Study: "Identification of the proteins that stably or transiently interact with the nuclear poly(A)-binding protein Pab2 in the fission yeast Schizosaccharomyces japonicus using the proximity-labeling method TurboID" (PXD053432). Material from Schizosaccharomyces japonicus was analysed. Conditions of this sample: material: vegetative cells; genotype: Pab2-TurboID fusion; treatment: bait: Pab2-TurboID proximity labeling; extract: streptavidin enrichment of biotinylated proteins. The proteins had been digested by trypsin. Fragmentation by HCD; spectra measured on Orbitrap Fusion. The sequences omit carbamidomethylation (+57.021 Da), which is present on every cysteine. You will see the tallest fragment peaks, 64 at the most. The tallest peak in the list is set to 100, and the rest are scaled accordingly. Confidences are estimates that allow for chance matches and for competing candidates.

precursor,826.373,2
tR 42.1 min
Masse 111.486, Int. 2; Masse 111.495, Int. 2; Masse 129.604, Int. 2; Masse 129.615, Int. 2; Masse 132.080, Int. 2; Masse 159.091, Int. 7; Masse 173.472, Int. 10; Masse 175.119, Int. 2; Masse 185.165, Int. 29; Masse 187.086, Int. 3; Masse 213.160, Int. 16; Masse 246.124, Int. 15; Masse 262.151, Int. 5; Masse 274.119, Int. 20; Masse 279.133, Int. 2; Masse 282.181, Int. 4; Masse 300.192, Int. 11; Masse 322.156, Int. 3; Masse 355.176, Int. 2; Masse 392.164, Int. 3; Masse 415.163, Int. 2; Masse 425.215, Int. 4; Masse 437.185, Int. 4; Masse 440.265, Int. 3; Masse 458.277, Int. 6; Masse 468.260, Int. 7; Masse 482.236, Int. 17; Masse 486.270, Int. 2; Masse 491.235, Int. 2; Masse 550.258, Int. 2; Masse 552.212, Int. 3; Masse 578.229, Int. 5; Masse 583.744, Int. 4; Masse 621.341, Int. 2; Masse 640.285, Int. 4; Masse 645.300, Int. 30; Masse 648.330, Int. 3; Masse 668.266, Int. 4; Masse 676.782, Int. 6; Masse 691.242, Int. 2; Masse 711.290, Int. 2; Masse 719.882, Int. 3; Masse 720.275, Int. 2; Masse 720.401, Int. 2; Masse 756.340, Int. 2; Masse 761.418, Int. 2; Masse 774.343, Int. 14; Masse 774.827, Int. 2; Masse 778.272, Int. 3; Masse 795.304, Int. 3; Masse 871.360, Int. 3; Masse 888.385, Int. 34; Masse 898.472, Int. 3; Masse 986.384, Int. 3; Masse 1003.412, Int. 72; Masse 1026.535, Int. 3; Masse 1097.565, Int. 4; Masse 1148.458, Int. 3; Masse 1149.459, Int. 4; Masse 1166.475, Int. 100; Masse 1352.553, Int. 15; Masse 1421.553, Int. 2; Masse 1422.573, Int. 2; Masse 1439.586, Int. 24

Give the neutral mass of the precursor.
Evaluating 2 × (m/z − 1.00728) gives 1650.731 Da.

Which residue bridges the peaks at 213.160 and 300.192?
Difference 87.032, in line with serine (S) (residue mass 87.032).

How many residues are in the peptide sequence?
13 amino acid residues.

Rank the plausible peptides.
LVSWYDNEYGYSR - very strong

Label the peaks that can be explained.
159.091 (Imm-W), 175.119 (y1+), 185.165 (a2+), 213.160 (b2+), 246.124 (SW-CO internal), 262.151 (y2+), 274.119 (SW internal), 282.181 (b3-H2O+), 300.192 (b3+), 425.215 (y3+), 437.185 (SWY internal), 458.277 (a4+), 468.260 (b4-H2O+), 482.236 (y4+), 486.270 (b4+), 552.212 (SWYD internal), 583.744 (y9++), 645.300 (y5+), 668.266 (y10-NH3++), 676.782 (y10++), 711.290 (y11-H2O++), 774.343 (y6+), 871.360 (y7-NH3+), 888.385 (y7+), 986.384 (y8-NH3+), 1003.412 (y8+), 1148.458 (y9-H2O+), 1149.459 (y9-NH3+), 1166.475 (y9+), 1352.553 (y10+), 1422.573 (y11-NH3+), 1439.586 (y11+)

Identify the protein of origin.
Glyceraldehyde-3-phosphate dehydrogenase (SJAG_06621, T0S2Y8), residues 310 to 322; the same sequence is also encoded elsewhere (other genes: 2).